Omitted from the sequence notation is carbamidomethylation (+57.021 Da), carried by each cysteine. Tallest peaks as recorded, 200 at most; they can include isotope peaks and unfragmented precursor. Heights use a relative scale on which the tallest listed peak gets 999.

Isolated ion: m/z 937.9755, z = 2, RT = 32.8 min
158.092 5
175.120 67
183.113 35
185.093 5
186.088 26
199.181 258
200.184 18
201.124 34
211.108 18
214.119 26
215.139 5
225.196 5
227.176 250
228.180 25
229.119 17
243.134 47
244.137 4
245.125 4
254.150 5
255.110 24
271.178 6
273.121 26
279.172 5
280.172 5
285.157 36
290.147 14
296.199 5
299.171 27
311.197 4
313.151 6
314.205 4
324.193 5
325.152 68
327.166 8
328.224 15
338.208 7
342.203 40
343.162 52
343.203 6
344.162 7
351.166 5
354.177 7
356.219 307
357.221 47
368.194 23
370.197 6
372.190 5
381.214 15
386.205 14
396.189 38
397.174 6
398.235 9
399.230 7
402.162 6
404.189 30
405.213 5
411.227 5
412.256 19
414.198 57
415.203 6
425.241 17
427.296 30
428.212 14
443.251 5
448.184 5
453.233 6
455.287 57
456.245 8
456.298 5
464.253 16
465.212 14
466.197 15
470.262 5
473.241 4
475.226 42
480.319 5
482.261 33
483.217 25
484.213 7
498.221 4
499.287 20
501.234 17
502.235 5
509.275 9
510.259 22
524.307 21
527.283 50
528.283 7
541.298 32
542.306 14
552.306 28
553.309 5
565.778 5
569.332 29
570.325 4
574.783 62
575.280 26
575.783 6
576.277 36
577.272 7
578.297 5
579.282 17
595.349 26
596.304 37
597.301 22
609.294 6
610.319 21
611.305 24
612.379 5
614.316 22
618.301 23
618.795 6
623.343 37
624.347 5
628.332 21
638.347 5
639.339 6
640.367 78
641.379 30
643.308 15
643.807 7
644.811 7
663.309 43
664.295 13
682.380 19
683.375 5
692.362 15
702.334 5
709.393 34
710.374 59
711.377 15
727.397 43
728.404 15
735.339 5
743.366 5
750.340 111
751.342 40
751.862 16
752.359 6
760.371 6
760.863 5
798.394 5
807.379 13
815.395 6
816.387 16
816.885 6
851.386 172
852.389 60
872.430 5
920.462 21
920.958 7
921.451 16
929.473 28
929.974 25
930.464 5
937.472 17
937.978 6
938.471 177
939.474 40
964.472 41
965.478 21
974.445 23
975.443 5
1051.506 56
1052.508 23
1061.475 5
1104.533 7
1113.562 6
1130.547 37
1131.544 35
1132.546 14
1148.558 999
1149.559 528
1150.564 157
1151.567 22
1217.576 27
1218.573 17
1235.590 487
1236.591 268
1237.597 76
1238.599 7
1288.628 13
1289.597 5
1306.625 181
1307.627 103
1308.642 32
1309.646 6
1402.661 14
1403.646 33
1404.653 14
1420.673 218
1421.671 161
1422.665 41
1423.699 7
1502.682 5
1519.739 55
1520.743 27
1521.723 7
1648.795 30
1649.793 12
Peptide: LIEVNASPSLTSSTANDR, confident, 99%
Formula: C77H131N23O31; Error: -0.9 ppm; Bonds covered: 16 of 17; Precursor neutral mass: 1873.936 Da
Labelled peaks:
158.092,y1-NH3
175.120,y1
183.113,internal-SL-H2O
185.093,internal-SP
186.088,internal-NA
199.181,a2
200.184,a2+i
201.124,internal-SL
211.108,internal-EV-H2O
214.119,internal-VN
215.139,internal-LT
227.176,b2
228.180,b2+i
229.119,internal-EV
243.134,internal-IE
244.137,internal-IE+i
273.121,y2-NH3
285.157,internal-VNA
290.147,y2
324.193,internal-IEV-H2O
325.152,internal-EVN-H2O
328.224,a3
338.208,b3-H2O
342.203,internal-IEV
343.162,internal-EVN
344.162,internal-EVN+i
356.219,b3
357.221,b3+i
372.190,internal-VNAS
402.162,internal-TAND
404.189,y3
414.198,internal-EVNA
415.203,internal-EVNA+i
455.287,b4
456.245,internal-IEVN
475.226,y4
552.306,b5-NH3
553.309,b5-NH3+i
565.778,y11-H2O²⁺
569.332,b5
574.783,y11²⁺
575.280,y11²⁺+i
575.783,y11²⁺+2i
576.277,y5
609.294,y12-H2O²⁺
618.301,y12²⁺
623.343,b6-NH3
624.347,b6-NH3+i
640.367,b6
644.811,y13-H2O²⁺
663.309,y6
709.393,b7-H2O
710.374,b7-NH3
711.377,b7-NH3+i
727.397,b7
728.404,b7+i
750.340,y7
751.342,y7+i
751.862,y15-NH3²⁺
752.359,y15-NH3²⁺+i
760.371,y15²⁺
816.387,y16-NH3²⁺
816.885,y16-NH3²⁺+i
851.386,y8
852.389,y8+i
872.430,y17-H2O²⁺
929.473,prec-NH3²⁺
929.974,prec-NH3²⁺+i
937.978,prec²⁺
964.472,y9
965.478,y9+i
1051.506,y10
1052.508,y10+i
1130.547,y11-H2O
1131.544,y11-H2O+i
1132.546,y11-H2O+2i
1148.558,y11
1149.559,y11+i
1150.564,y11+2i
1151.567,y11+3i
1217.576,y12-H2O
1218.573,y12-H2O+i
1235.590,y12
1236.591,y12+i
1237.597,y12+2i
1238.599,y12+3i
1288.628,y13-H2O
1289.597,y13-NH3
1306.625,y13
1307.627,y13+i
1402.661,y14-H2O
1403.646,y14-NH3
1404.653,y14-NH3+i
1420.673,y14
1421.671,y14+i
1422.665,y14+2i
1519.739,y15
1520.743,y15+i
1648.795,y16
1649.793,y16+i

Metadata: This one is from Homo sapiens. MS/MS fragmentation: HCD.